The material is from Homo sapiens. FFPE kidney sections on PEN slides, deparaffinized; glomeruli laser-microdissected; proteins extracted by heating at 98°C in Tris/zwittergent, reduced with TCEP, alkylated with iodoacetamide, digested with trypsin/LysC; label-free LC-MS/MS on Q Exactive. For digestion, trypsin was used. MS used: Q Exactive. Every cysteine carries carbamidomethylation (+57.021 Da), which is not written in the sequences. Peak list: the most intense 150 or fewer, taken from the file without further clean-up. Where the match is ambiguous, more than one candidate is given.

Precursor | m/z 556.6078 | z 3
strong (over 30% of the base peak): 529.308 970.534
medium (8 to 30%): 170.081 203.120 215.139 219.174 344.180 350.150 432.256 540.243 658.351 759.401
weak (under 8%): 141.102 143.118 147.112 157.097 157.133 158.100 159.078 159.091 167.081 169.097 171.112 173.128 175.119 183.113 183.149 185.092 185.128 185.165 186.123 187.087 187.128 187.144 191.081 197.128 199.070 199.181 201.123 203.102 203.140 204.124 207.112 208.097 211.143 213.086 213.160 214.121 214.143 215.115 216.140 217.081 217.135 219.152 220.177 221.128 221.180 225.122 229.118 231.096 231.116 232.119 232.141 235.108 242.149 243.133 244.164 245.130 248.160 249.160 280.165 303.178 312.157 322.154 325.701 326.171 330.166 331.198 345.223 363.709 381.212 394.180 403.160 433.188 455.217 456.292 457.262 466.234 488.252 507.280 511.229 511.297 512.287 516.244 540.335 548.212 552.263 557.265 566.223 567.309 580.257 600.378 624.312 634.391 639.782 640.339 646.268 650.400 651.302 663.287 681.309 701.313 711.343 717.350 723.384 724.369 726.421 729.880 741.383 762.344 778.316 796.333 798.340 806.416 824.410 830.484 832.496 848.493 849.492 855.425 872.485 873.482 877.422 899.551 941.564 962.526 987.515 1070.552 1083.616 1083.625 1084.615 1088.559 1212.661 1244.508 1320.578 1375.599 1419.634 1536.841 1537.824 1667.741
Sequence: MVYWTDITEPSIGR
Estimated confidence: 0.99
Other candidates: none close
Calculated monoisotopic mass: 1666.8025 Da | Cleavages seen: 12 of 13 | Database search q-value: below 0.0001 | Order not fixed by the main ion series: M1-V2
Ion assignments: 175.119 y1; 232.141 y2; 345.223 y3; 432.256 y4; 529.308 y5; 658.351 y6; 759.401 y7; 872.485 y8; 987.515 y9; 1088.559 y10; 231.116 b2; 394.180 b3; 580.257 b4; 681.309 b5; 796.333 b6; 215.115 y2-NH3; 511.297 y5-H2O; 512.287 y5-NH3; 640.339 y6-H2O; 741.383 y7-H2O; 1070.552 y10-H2O; 778.316 b6-H2O; 203.120 a2; 552.263 a4; 143.118 IG-CO internal; 157.097 PS-CO internal; 167.081 PS-H2O internal; 171.112 IG internal; 173.128 SI-CO internal; 183.113 SI-H2O internal; 185.092 PS internal; 187.144 IT-CO internal; 197.128 IT-H2O internal; 199.070 TD-H2O internal; 201.123 SI internal; 203.102 TE-CO internal; 213.086 TE-H2O internal; 215.139 IT internal; 217.081 TD internal; 229.118 DI internal; 231.096 TE internal; 312.157 TDI-H2O internal; 322.154 YW-CO internal; 326.171 ITE-H2O internal; 330.166 TDI internal; 344.180 ITE internal; 350.150 YW internal; 403.160 WTD internal; 516.244 WTDI internal; 566.223 YWTD internal; 159.091 immonium W; 204.124 a2 isotope; 216.140 IT internal isotope; 232.119 b2 isotope